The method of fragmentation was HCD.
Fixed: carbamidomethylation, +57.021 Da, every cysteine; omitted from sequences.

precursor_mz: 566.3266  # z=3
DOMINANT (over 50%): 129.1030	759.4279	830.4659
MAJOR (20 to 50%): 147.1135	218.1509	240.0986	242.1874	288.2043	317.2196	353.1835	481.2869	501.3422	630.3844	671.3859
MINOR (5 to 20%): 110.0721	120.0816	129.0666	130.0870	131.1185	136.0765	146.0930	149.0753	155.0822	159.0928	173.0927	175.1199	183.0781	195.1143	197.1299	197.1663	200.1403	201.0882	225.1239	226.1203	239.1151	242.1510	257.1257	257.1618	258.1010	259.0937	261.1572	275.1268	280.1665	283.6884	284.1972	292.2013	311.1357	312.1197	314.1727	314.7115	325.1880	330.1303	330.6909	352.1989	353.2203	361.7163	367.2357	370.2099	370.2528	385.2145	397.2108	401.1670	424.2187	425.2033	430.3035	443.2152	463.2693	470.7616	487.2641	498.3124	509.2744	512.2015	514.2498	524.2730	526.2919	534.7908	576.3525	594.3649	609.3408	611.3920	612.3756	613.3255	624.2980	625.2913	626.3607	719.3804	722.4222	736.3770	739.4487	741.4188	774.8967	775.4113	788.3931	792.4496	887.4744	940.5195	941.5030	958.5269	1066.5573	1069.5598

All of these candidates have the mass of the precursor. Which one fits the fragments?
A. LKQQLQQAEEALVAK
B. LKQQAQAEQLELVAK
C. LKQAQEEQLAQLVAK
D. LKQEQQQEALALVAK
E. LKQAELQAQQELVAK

Candidate A. Per candidate, the matched b and y ions number 13 for A, 7 for B, 7 for C, 8 for D and 6 for E.

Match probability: 0.99
Peak annotations: y1-H2O = 129.10, y1-NH3 = 130.09, y1 = 147.11, int(AE-CO) = 173.09, int(AE-H2O) = 183.08, y2-H2O = 200.14, int(AE) = 201.09, y2 = 218.15, int(QL) = 242.15, b2 = 242.19, int(QQ) = 257.13, int(KQ) = 257.16, int(EE) = 259.09, int(ALV) = 284.20, int(AEE-H2O) = 312.12, int(EAL) = 314.17, y3 = 317.22, int(AEE) = 330.13, b3-NH3 = 353.22, b6-NH3²⁺ = 361.72, int(QQL) = 370.21, int(AEEA) = 401.17, y4 = 430.30, int(EEAL) = 443.22, y9-H2O²⁺ = 470.76, y5 = 501.34, y10-H2O²⁺ = 534.79, b5-NH3 = 594.36, b5 = 611.39, y6-H2O = 612.38, y6 = 630.38, b6-NH3 = 722.42, b6 = 739.45, y7-H2O = 741.42, y7 = 759.43, y14²⁺ = 792.45, y8 = 830.47, y9-H2O = 940.52, y9-NH3 = 941.50, y9 = 958.53, y10-NH3 = 1069.56